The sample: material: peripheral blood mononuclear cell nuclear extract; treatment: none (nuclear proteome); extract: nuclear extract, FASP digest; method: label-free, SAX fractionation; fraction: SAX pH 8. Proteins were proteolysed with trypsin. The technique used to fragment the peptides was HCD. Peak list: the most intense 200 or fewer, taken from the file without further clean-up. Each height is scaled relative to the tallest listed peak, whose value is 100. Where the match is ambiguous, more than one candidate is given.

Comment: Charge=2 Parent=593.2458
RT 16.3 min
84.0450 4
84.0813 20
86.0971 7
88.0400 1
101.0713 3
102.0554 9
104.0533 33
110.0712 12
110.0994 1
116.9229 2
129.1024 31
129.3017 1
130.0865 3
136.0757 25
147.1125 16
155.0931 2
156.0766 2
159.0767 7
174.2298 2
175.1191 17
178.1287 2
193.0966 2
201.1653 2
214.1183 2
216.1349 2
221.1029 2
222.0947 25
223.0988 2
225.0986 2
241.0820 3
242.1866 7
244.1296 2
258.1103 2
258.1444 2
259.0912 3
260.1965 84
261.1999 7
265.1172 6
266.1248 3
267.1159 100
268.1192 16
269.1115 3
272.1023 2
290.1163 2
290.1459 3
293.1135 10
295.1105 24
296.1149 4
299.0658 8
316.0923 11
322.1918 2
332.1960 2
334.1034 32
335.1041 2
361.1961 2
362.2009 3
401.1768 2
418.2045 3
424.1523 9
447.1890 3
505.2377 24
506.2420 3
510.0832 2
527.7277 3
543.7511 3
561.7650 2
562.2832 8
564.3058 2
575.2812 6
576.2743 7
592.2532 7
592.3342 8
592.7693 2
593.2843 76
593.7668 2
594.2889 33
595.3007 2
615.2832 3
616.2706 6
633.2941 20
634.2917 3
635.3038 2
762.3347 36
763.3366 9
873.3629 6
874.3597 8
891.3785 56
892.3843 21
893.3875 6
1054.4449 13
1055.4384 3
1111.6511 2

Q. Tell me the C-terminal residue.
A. Arginine, symbol R.

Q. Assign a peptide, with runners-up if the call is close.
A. MYEEQSQDR
Match probability: 99%

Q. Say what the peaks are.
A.
* 84.05 = imm(E-H2O)
* 88.04 = imm(D)
* 101.07 = imm(Q)
* 102.06 = imm(E)
* 104.05 = imm(M)
* 136.08 = imm(Y)
* 175.12 = y1
* 241.08 = int. EE-H2O
* 258.11 = int. EQ
* 259.09 = int. EE
* 265.12 = int. YE-CO
* 267.12 = a2
* 268.12 = a2 iso1
* 290.15 = y2
* 293.11 = int. YE
* 295.11 = b2
* 296.11 = b2 iso1
* 401.18 = y3-NH3
* 418.20 = y3
* 424.15 = b3
* 505.24 = y4
* 506.24 = y4 iso1
* 527.73 = y8++
* 615.28 = y5-H2O
* 616.27 = y5-NH3
* 633.29 = y5
* 634.29 = y5 iso1
* 762.33 = y6
* 763.34 = y6 iso1
* 873.36 = y7-H2O
* 874.36 = y7-NH3
* 891.38 = y7
* 892.38 = y7 iso1
* 893.39 = y7 iso2
* 1054.44 = y8

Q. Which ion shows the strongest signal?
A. The annotation at m/z 267.1159 is a2, which stands for the first 2 residues (MY), charge 1+, minus CO.

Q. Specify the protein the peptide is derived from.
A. E3 ubiquitin-protein ligase CBL-B (CBLB, Q13191), residues 132 to 140.